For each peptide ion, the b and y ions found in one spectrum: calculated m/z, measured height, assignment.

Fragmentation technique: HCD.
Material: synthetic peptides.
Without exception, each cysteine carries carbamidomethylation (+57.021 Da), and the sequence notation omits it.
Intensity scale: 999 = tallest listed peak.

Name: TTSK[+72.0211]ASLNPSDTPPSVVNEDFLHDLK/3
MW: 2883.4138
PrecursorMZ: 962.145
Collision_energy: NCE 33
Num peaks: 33
147.113 94 y(1)
203.103 101 b(2)
260.197 137 y(2)
375.224 123 y(3)
381.206 73 b(7)^2+
438.227 17 b(8)^2+
444.235 21 y(7)^2+
490.251 66 b(4)
512.283 230 y(4)
561.288 70 b(5)
565.777 25 y(9)^2+
625.367 96 y(5)
648.320 29 b(6)
708.362 29 y(12)^2+
756.888 105 y(13)^2+
761.404 47 b(7)
772.435 157 y(6)
805.415 999 y(14)^2+
855.938 59 y(15)^2+
875.447 99 b(8)
887.462 88 y(7)
1005.494 219 y(18)^2+
1016.505 94 y(8)
1062.516 19 y(19)^2+
1130.534 276 b(21)^2+
1130.548 276 y(9)
1229.616 262 y(10)
1275.606 50 b(12)
1328.684 61 y(11)
1415.717 95 y(12)
1512.769 357 y(13)
1609.822 477 y(14)
1710.870 29 y(15)

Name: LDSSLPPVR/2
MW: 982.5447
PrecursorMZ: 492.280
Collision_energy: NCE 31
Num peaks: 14
175.119 999 y(1)
229.118 375 b(2)
274.187 167 y(2)
316.150 190 b(3)
371.240 88 y(3)
403.182 293 b(4)
435.738 96 y(8)^2+
468.293 675 y(4)
516.266 453 b(5)
581.377 103 y(5)
668.409 167 y(6)
710.372 84 b(7)
755.441 291 y(7)
870.468 214 y(8)

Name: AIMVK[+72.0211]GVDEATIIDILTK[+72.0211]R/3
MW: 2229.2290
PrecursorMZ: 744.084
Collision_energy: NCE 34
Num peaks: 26
175.119 160 y(1)
185.128 192 b(2)
316.169 206 b(3)
351.729 10 y(5)^2+
375.235 143 y(2)
415.237 117 b(4)
476.283 503 y(3)
508.260 9 b(9)^2+
589.367 556 y(4)
615.353 155 b(5)
672.375 53 b(6)
702.451 724 y(5)
771.443 135 b(7)
817.478 999 y(6)
886.470 56 b(8)
930.562 765 y(7)
1015.513 113 b(9)
1043.646 169 y(8)
1086.550 77 b(10)
1144.694 124 y(9)
1187.598 79 b(11)
1215.731 42 y(10)
1300.682 11 b(12)
1344.773 11 y(11)
1459.800 30 y(12)
1615.890 20 y(14)

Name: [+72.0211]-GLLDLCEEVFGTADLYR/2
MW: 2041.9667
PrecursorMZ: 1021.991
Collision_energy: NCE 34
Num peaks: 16
130.050 27 b(1)
175.119 452 y(1)
243.134 999 b(2)
338.182 182 y(2)
356.218 597 b(3)
451.266 521 y(3)
471.245 826 b(4)
566.293 187 y(4)
584.329 259 b(5)
637.330 129 y(5)
738.378 130 y(6)
795.400 564 y(7)
942.468 689 y(8)
1041.536 290 y(9)
1170.579 226 y(10)
1299.622 206 y(11)

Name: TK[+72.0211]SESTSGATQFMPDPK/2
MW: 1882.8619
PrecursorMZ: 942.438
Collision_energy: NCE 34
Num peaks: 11
147.113 94 y(1)
244.166 999 y(2)
302.171 360 b(2)
389.203 119 b(3)
456.245 261 y(4)
518.246 38 b(4)
963.460 54 y(8)
1091.519 45 y(10)
1178.551 67 y(11)
1366.631 59 y(13)
1582.705 65 y(15)

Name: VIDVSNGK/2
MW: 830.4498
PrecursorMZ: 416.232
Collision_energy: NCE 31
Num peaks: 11
147.113 114 y(1)
204.134 90 y(2)
213.160 233 b(2)
252.642 16 y(5)^2+
318.177 93 y(3)
328.187 83 b(3)
366.698 11 y(7)^2+
405.209 274 y(4)
504.278 157 y(5)
619.305 999 y(6)
732.389 215 y(7)

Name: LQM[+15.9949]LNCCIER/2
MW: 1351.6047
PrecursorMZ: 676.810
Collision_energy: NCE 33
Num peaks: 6
175.119 999 y(1)
242.150 913 b(2)
304.162 234 y(2)
389.185 327 b(3)
417.246 100 y(3)
851.350 420 y(6)

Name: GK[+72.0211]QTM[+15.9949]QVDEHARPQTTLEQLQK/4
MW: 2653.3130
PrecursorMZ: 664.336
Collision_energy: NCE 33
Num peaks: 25
147.113 328 y(1)
258.145 999 b(2)
275.171 150 y(2)
386.203 109 b(3)
388.255 84 y(3)
516.314 58 y(4)
593.327 47 y(10)^2+
598.643 47 y(15)^3+
645.357 65 y(5)
671.378 75 y(11)^2+
674.352 37 y(17)^3+
706.896 232 y(12)^2+
723.364 172 y(18)^3+
735.344 36 b(12)^2+
757.046 156 y(19)^3+
775.426 299 y(13)^2+
794.057 641 b(20)^3+
799.732 49 y(20)^3+
839.947 290 y(14)^2+
897.461 611 y(15)^2+
946.995 347 y(16)^2+
1005.489 39 b(17)^2+
1011.024 212 y(17)^2+
1084.542 40 y(18)^2+
1185.647 100 y(10)

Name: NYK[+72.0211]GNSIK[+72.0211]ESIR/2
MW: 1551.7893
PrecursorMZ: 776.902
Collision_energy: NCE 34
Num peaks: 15
175.119 179 y(1)
278.114 61 b(2)
288.203 48 y(2)
375.235 171 y(3)
478.230 284 b(3)
504.278 148 y(4)
525.267 13 b(8)^2+
535.251 20 b(4)
638.349 21 y(10)^2+
704.394 233 y(5)
817.478 105 y(6)
904.510 193 y(7)
1018.553 183 y(8)
1075.574 999 y(9)
1275.690 356 y(10)